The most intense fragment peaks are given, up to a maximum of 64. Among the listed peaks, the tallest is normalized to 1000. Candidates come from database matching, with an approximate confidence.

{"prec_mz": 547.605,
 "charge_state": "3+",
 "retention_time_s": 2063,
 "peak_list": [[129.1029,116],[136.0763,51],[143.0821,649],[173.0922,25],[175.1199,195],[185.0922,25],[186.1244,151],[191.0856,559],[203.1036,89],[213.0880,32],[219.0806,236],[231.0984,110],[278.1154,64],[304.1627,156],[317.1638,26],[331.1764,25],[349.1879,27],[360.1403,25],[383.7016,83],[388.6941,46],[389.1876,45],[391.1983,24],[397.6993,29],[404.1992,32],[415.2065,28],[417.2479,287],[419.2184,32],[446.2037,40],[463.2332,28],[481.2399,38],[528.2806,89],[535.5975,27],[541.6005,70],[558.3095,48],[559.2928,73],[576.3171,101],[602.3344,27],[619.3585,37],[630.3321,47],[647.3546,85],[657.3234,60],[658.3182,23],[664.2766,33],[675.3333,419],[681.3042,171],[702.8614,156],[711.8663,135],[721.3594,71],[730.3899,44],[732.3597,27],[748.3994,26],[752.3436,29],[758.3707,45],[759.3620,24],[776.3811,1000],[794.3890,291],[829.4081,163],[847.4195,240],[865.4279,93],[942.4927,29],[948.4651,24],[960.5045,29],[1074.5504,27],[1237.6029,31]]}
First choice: SMGKYNLATEEIER
Confidence in the match: near certain, 99%
Close rivals: -
Mods: none; Chemical formula: C69H113N19O25S; Calculated mass: 1639.7876 Da; Explained intensity: 76%; Bond coverage: 10 of 13; From protein: TBC1 domain family member 9 (TBC1D9, Q6ZT07); Location: 549-562; Species: Homo sapiens; Neutral mass: 1639.793 Da; Stretches of unproven order: S1-M2, G3-K4
Peak labels: [(136.0763, "imm(Y)"), (173.0922, "int(AT)"), (175.1199, "y1"), (186.1244, "int(GK)"), (191.0856, "a2"), (203.1036, "int(TE-CO)"), (213.0880, "int(TE-H2O)"), (219.0806, "b2"), (231.0984, "int(TE)"), (278.1154, "int(YN)"), (304.1627, "y2"), (317.1638, "int(MGK)"), (349.1879, "int(GKY)"), (360.1403, "int(TEE)"), (388.6941, "y6^2"), (389.1876, "b7-NH3^2"), (391.1983, "int(YNL)"), (397.6993, "b7^2"), (404.1992, "b4"), (415.2065, "y7-H2O^2"), (417.2479, "y3"), (463.2332, "int(GKYN)"), (528.2806, "y4-H2O"), (541.6005, "p-H2O^3"), (657.3234, "y5-H2O"), (664.2766, "b6-NH3"), (675.3333, "y5"), (681.3042, "b6"), (702.8614, "y12-H2O^2"), (711.8663, "y12^2"), (758.3707, "y6-H2O"), (759.3620, "y6-NH3"), (776.3811, "y6"), (794.3890, "b7"), (829.4081, "y7-H2O"), (847.4195, "y7"), (865.4279, "b8"), (942.4927, "y8-H2O"), (948.4651, "b9-H2O"), (960.5045, "y8"), (1074.5504, "y9"), (1237.6029, "y10")]

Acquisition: Organism: Homo sapiens. Proteins were subjected to digestion with trypsin. Fragmentation used: HCD.